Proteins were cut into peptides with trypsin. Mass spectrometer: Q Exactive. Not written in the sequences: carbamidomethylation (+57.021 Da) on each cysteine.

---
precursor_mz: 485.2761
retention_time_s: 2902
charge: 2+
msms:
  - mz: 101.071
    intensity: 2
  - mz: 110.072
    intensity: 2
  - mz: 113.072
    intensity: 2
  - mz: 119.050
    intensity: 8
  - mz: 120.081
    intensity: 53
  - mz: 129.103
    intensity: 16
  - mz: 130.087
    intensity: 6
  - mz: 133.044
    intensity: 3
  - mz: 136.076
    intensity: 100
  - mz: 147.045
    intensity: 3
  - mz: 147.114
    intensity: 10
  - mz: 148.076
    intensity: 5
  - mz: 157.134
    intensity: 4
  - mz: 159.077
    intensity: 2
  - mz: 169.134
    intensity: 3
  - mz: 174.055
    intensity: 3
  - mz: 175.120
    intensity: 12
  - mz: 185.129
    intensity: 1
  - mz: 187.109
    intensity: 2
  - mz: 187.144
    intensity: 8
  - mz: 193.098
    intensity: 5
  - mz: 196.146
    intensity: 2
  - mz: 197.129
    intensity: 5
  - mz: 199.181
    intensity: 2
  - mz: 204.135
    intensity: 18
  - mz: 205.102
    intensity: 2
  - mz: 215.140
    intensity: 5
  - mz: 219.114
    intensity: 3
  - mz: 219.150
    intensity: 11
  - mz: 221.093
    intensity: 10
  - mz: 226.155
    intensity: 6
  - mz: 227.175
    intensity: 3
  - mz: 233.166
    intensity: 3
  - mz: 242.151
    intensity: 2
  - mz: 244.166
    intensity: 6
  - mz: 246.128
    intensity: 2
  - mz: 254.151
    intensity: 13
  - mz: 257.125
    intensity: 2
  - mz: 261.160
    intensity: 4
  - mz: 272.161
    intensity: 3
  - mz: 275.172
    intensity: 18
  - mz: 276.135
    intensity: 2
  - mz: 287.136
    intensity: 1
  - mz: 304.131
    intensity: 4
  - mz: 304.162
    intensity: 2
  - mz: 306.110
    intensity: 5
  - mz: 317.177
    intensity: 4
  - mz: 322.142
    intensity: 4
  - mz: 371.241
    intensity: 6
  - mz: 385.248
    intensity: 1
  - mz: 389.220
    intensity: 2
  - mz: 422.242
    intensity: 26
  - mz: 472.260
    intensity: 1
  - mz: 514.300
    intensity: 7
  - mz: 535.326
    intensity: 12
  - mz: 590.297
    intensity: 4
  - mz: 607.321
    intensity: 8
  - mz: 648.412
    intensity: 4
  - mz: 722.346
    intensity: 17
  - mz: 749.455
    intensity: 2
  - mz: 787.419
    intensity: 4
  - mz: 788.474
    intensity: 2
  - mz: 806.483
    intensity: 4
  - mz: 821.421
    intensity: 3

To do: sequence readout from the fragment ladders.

Charge 2+ and m/z 485.2761 put the neutral mass of the precursor at 968.538 Da.

The y series goes from the C-terminus, and its starting value is water plus a proton (19.018):
y1 147.114: +128.096 = K
y2 204.135: +57.021 = G
y3 275.172: +71.037 = A
y4 422.242: +147.070 = F
y5 535.326: +113.084 = L/I
y6 648.412: +113.086 = L/I
y7 749.455: +101.043 = T
y8 806.483: +57.028 = G
Last y ion to whole peptide (MH+): 163.06 = Y

b ladder, read from the N-terminal end, beginning with a proton (1.007):
b2 221.093: +220.086 = possibly G + Y
b3 322.142: +101.049 = T

For the matched peptide, YGTLIFAGK, the calculated mass is 968.533 Da. The masses do not tell L from I, so that choice is not read from the ladders.

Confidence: confident, 99%
Assigned peaks:
Imm-F 120.08
y_1-H2O 129.10
y_1-NH3 130.09
Imm-Y 136.08
y_1 147.11
int GT 159.08
y_2-NH3 187.11
int TL-CO 187.14
a_2 193.10
int TL-H2O 197.13
int LI-CO 199.18
y_2 204.14
int TL 215.14
int FA 219.11
b_2 221.09
int LI 227.18
int IF-CO 233.17
int GTL-H2O 254.15
int IF 261.16
int GTL 272.16
y_3 275.17
int FAG 276.14
b_3-H2O 304.13
b_3 322.14
int GTLI 385.25
int IFAG 389.22
y_4 422.24
y_5 535.33
y_6 648.41
y_7 749.46
y_8-H2O 788.47
y_8 806.48